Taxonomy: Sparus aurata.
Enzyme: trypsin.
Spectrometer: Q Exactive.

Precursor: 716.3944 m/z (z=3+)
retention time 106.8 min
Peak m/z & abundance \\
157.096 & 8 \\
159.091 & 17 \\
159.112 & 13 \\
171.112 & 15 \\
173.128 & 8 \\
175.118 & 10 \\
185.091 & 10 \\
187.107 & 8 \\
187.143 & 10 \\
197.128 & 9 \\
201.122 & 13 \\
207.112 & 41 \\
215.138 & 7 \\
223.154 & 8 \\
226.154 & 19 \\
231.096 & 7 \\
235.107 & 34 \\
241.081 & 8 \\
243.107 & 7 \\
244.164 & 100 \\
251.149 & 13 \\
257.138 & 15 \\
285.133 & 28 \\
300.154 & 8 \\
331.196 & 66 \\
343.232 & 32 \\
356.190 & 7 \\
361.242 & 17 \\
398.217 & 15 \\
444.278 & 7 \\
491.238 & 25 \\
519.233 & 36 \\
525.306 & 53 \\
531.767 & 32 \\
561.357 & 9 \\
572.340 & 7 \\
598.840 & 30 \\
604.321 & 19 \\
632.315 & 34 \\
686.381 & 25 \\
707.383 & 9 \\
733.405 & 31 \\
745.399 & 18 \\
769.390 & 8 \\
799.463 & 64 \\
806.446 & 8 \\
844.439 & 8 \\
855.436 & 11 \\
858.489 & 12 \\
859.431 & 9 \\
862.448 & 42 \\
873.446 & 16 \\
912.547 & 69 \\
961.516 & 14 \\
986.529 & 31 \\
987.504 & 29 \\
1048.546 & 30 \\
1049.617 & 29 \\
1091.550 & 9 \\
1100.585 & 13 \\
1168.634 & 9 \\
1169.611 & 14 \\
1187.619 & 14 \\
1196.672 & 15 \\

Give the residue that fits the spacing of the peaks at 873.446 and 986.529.
Measured gap 113.083 versus residue mass 113.084: a match to leucine or isoleucine (L/I).

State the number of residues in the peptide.
It has 21 residues.

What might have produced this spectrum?
* VGGMTKPTTLISVEGDTVTLK [near certain, 98%]

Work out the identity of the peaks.
862.448 y8 | 343.232 y3-18 | 733.405 y7 | 986.529 b10 | 1048.546 y10 | 361.242 y3 | 873.446 b9 | 961.516 y9 | 1169.611 b12-17 | 855.436 b9-18 | 561.357 y5 | 1168.634 b12-18 | 157.096 b2 | 300.154 internal-PTT
Probably mixed in: AYFHLLNQISPK [z=2] - 235.107 b2 | 244.164 y2 | 331.196 y3 | 444.278 y4 | 519.233 b4 | 572.340 y5 | 632.315 b5 | 686.381 y6 | 745.399 b6 | 799.463 y7 | 912.547 y8 | 987.504 b8 | 1100.585 b9 | 1187.619 b10 | 1196.672 y10